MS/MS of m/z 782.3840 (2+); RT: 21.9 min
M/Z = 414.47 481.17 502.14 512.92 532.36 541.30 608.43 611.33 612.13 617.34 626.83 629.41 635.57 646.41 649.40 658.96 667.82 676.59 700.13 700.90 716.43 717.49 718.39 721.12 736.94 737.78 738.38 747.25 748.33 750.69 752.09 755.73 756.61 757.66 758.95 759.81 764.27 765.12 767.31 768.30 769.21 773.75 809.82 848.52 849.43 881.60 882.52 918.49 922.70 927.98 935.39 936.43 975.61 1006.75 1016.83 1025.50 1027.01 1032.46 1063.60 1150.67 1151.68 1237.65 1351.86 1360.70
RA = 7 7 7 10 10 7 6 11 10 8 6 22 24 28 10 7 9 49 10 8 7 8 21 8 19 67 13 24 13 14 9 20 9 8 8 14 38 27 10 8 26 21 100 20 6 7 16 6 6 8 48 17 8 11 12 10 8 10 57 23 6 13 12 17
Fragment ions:
  414.47 b4
  532.36 y5
  541.30 b6-NH3
  611.33 b7-H2O
  629.41 b7
  646.41 y7
  676.59 y15++
  716.43 b8
  773.75 parent-H2O++
  848.52 y9
  849.43 y9 M+1
  935.39 y10
  936.43 y10 M+1
  975.61 b11
  1032.46 b12
  1063.60 y12
  1150.67 y13
  1151.68 y13 M+1
  1237.65 y14
  1360.70 b15
Candidate: VINSSGASTTGGNN(deam)VGK
Assignment confidence: 55%
Other contenders: VINSSGASTTGGN(deam)NVGK - 40%
Observed mass: 1562.753 Da

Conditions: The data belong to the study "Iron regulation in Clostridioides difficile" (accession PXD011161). The material is from Clostridioides difficile 050-P50-2011. Conditions of this sample: material: cells (cytoplasmic proteome); genotype: wild type; treatment: low iron; dose: 0.2 µM iron; time: exponential growth phase; medium: Clostridium difficile minimal medium (CDMM). The proteins had been digested by trypsin. The mass spectrometer used was LTQ Orbitrap Elite, with CID as the fragmentation method. Low-resolution MS/MS; allow 0.5 m/z on fragment masses.